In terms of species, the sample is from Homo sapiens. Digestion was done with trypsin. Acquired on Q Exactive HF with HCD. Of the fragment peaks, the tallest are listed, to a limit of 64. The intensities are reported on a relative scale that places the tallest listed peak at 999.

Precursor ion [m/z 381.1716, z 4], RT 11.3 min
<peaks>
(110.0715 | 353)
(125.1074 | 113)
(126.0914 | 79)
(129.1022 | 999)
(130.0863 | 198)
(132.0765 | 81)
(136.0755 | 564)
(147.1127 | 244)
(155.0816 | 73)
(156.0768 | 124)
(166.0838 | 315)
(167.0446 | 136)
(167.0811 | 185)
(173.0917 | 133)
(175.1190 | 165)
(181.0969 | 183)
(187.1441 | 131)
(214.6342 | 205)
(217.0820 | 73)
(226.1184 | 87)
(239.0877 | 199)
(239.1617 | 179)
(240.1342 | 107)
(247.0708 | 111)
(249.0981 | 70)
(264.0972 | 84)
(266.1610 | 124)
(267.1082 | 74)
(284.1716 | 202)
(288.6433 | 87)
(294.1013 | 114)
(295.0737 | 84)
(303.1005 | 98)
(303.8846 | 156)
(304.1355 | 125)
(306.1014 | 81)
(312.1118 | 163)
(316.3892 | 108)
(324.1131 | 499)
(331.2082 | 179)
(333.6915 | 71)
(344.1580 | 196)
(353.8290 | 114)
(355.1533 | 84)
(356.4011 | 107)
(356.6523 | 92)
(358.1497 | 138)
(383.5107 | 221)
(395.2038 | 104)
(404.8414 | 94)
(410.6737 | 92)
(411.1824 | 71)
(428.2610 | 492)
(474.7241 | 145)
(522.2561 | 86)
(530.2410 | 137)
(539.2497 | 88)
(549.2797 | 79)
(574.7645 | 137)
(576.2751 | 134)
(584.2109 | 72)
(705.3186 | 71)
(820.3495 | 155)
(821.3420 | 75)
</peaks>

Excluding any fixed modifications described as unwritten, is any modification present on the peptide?
None to report.

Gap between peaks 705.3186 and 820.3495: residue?
Taking the difference yields 115.0309, in agreement with aspartate (D), residue mass 115.0269.

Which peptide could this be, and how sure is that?
NQMAEKDEYEHK - confident

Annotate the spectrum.
m/z 110.0715: imm H
m/z 129.1022: y1-18
m/z 130.0863: y1-17
m/z 136.0755: imm Y
m/z 147.1127: y1
m/z 266.1610: y2-18
m/z 284.1716: y2
m/z 288.6433: y4(2+)
m/z 344.1580: y5-18(2+)
m/z 383.5107: y9(3+)
m/z 395.2038: y3-18
m/z 410.6737: y6(2+)
m/z 474.7241: y7(2+)
m/z 530.2410: y8-18(2+)
m/z 539.2497: y8(2+)
m/z 574.7645: y9(2+)
m/z 576.2751: y4
m/z 705.3186: y5
m/z 820.3495: y6

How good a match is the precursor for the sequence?
The m/z calculates to 381.1714, so the error is +0.5 ppm.

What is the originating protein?
Heat shock-related 70 kDa protein 2 (HSPA2, P54652), residues 587 to 598.

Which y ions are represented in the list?
y1, y2, y4, y5, y6, y7, y8 and y9.